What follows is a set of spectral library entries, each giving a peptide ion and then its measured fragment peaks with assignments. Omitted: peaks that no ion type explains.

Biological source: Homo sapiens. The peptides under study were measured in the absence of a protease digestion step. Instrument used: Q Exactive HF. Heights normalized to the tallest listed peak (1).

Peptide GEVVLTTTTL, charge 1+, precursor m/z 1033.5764
72.081 / 0.38 = immonium V
84.045 / 0.07 = immonium E-H2O
86.097 / 0.23 = immonium L/I
102.055 / 0.07 = immonium E
171.149 / 0.07 = int(VV-CO)
185.091 / 0.16 = int(TT-H2O)
187.071 / 0.26 = b2
199.143 / 0.12 = int(VV)
203.102 / 0.12 = int(TT)
213.160 / 0.12 = int(VL)
215.138 / 0.15 = y2-H2O
229.117 / 0.08 = int(EV)
233.149 / 0.10 = y2
258.144 / 0.12 = a3
286.139 / 1.00 = b3
357.212 / 0.14 = a4
385.207 / 0.36 = b4
470.296 / 0.08 = a5
498.295 / 0.10 = b5
581.325 / 0.07 = b6-H2O
Certainty: 0.95

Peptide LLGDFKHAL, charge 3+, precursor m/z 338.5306
84.081 / 0.03 = immonium K-NH3
86.097 / 1.00 = immonium L/I
110.071 / 0.05 = immonium H
120.081 / 0.10 = immonium F
132.101 / 0.04 = y1
143.117 / 0.01 = int(LG-CO)
145.060 / 0.02 = int(GD-CO)
171.112 / 0.02 = int(LG)
173.055 / 0.02 = int(GD)
199.180 / 0.08 = a2
209.103 / 0.03 = int(HA)
276.171 / 0.01 = int(FK)
286.140 / 0.02 = int(LGD)
308.183 / 0.04 = y5++
340.196 / 0.06 = y3
394.207 / 0.04 = y7++
468.289 / 0.02 = y4
615.356 / 0.03 = y5
787.406 / 0.02 = y7
Certainty: 0.99

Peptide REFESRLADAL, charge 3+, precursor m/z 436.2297
102.055 / 0.15 = immonium E
120.081 / 0.25 = immonium F
132.102 / 0.36 = y1
185.128 / 0.03 = y2-H2O
203.141 / 0.03 = y2
286.151 / 0.03 = b2
403.199 / 0.08 = b6++
433.221 / 0.03 = b3
495.260 / 0.05 = b8++
544.257 / 0.09 = b4-H2O
552.775 / 1.00 = b9++
562.258 / 0.05 = b4
588.293 / 0.08 = b10++
788.362 / 0.03 = b6-NH3
Certainty: 0.99

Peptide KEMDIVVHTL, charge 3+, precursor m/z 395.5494
84.081 / 0.52 = immonium K-NH3
86.097 / 1.00 = immonium L/I
88.040 / 0.09 = immonium D
101.108 / 0.03 = a1
110.072 / 0.32 = immonium H
132.102 / 0.03 = y1
209.140 / 0.05 = int(VH-CO)
237.134 / 0.52 = int(VH)
239.114 / 0.12 = int(HT)
240.135 / 0.09 = b2-H2O
241.117 / 0.04 = b2-NH3
258.144 / 0.07 = b2
336.203 / 0.15 = int(VVH)
338.182 / 0.06 = int(VHT)
352.197 / 0.16 = y3-H2O
370.208 / 0.13 = y3
389.185 / 0.08 = b3
437.253 / 0.04 = int(VVHT)
451.268 / 0.13 = y4-H2O
469.280 / 0.09 = y4
486.201 / 0.05 = b4-H2O
504.212 / 0.22 = b4
550.331 / 0.03 = y5-H2O
568.345 / 0.05 = y5
589.297 / 0.04 = a5
617.296 / 0.09 = b5
Certainty: 0.99

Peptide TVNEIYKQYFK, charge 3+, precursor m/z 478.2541
101.071 / 0.17 = immonium Q
102.055 / 0.07 = immonium E
120.081 / 0.35 = immonium F
129.102 / 0.38 = y1-H2O
130.086 / 0.12 = y1-NH3
136.075 / 0.71 = immonium Y
147.112 / 0.18 = y1
173.128 / 1.00 = a2
201.123 / 0.10 = b2
214.118 / 0.05 = int(VN)
216.097 / 0.15 = int(NE-CO)
226.081 / 0.07 = int(NE-H2O)
244.092 / 0.26 = int(NE)
292.164 / 0.04 = int(YK)
294.181 / 0.08 = y2
357.173 / 0.07 = int(NEI)
420.222 / 0.05 = int(YKQ)
457.244 / 0.09 = y3
567.292 / 0.05 = y4-H2O
585.305 / 0.08 = y4
713.396 / 0.08 = y5
876.458 / 0.16 = y6
989.547 / 0.05 = y7
Certainty: 0.99